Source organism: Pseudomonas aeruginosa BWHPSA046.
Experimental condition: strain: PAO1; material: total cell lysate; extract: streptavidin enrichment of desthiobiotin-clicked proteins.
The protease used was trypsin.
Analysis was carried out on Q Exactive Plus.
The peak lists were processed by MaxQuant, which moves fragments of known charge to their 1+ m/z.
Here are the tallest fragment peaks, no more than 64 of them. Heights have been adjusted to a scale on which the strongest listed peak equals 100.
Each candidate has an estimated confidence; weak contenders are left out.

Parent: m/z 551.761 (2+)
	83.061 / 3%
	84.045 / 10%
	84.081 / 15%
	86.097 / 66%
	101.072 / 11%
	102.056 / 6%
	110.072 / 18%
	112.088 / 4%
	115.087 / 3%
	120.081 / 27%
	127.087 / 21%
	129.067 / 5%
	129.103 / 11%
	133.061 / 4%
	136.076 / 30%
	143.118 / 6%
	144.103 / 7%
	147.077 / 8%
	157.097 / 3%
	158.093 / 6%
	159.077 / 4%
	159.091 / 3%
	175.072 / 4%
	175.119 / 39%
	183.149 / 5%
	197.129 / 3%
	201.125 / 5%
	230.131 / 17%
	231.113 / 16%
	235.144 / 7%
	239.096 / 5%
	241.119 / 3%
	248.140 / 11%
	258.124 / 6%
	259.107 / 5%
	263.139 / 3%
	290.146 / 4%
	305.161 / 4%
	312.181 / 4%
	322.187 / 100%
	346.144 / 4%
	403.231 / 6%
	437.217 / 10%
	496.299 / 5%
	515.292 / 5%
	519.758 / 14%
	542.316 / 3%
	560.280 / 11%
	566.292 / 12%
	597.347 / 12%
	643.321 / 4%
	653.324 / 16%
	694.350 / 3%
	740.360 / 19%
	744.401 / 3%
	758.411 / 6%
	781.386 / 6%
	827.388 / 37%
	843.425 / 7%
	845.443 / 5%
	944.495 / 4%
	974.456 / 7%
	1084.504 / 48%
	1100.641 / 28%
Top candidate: QFSSSYLS[Formyl]R, 90%
Elemental formula: C48H71N13O17
Calculated monoisotopic mass: 1101.5091 Da
Backbone bonds with an ion: 8 of 8
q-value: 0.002
Protein match: Keratin, type I cytoskeletal 9 (KRT9, P35527)
Residues: 5-13
Species: Homo sapiens
Measured neutral mass: 1101.507 Da
Matched peaks: y1+ (175.12), y2+ (290.15), y3+ (403.23), y4+ (566.29), y5+ (653.32), y6+ (740.36), y7+ (827.39), y8+ (974.46), y1-NH3+ (158.09), b2-H2O+ (258.12), b2-NH3+ (259.11), a1+ (101.07), a2+ (248.14), imm(Q-NH3) (84.05), imm(L/I) (86.10), imm(R-NH3) (112.09), imm(F) (120.08), imm(Y) (136.08)